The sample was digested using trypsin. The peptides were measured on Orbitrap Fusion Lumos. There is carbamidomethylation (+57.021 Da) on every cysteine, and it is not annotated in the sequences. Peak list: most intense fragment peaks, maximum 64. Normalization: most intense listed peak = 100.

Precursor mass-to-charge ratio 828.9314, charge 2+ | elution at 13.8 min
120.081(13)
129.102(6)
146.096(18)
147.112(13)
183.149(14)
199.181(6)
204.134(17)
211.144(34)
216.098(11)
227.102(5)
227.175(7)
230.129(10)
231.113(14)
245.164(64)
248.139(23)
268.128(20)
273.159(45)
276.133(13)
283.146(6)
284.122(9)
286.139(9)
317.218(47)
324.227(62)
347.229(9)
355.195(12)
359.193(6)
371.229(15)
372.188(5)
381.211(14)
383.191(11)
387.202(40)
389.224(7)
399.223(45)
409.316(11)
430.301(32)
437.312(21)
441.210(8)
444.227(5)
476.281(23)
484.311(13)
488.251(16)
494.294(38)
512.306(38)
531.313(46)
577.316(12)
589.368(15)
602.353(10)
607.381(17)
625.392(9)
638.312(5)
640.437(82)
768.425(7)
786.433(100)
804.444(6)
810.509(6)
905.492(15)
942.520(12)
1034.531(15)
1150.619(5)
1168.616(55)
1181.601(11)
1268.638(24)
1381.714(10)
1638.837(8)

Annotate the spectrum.
ion	m/z
y1+ +K	147.112
y3+ +SI	347.229
y5+ +TE	577.316
y7+ +NL	804.444
y8+ +T	905.492
y9+ +E	1034.531
y11+ +SF	1268.638
y12+ +L	1381.714
b2+ +QF	276.133
b3+ +L	389.224
y1-H2O+	129.102
y7-H2O+	786.433
b3-NH3+	372.188
a2+	248.139
immonium F	120.081

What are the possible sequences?
QFLSFETNLTESIK [0.99]

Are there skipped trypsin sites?
Missed cleavages: none.

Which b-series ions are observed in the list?
b2 and b3.

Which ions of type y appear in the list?
y1, y3, y5, y7, y8, y9, y11 and y12.

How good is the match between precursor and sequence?
The m/z calculates to 828.9276, so the error is +4.6 ppm.